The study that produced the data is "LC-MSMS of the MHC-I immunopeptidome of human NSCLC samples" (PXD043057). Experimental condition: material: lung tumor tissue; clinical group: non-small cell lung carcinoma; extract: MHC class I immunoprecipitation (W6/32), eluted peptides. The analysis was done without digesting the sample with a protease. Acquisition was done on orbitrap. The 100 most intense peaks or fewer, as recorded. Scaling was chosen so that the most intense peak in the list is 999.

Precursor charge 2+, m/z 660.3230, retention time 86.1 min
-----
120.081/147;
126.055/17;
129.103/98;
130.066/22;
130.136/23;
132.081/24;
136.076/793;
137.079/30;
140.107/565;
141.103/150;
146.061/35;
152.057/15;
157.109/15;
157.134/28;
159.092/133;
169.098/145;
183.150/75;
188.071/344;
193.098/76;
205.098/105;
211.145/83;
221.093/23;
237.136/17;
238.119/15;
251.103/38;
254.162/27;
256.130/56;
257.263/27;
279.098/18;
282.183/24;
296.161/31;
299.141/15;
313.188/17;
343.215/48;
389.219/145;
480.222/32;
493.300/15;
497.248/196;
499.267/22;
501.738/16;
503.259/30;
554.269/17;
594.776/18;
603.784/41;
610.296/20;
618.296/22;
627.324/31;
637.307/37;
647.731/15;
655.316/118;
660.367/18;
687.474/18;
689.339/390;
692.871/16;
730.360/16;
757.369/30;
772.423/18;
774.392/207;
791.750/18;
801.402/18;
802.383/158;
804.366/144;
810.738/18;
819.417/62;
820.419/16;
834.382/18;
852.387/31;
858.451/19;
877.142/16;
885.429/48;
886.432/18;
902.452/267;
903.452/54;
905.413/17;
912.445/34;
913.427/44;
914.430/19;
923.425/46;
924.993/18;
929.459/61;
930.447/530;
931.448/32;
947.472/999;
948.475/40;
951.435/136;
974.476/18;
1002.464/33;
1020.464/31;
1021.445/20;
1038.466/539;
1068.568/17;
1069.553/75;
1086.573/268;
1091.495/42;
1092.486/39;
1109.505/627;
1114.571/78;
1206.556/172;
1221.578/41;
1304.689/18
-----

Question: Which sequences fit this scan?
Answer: LPASFDAREQW
Reliability: high, 99%

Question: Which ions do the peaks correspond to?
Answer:
y9: 1109.505
y8: 1038.466
y5: 689.339
y10: 1206.556
imm F: 120.081
y6: 804.366
y7: 951.435
imm W: 159.092
y1: 205.098
b2: 211.145
a2: 183.150
int. PAS: 256.130
y9-H2O: 1091.495
y10 2+: 603.784
y8-H2O: 1020.464
b3: 282.183
y4: 618.296
y8-NH3: 1021.445
b8: 858.451
y10-H2O 2+: 594.776
int. PAS-H2O: 238.119

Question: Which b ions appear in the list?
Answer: b2, b3 and b8.

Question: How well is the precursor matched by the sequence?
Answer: Calculation gives m/z 660.3226, hence an error of +0.6 ppm.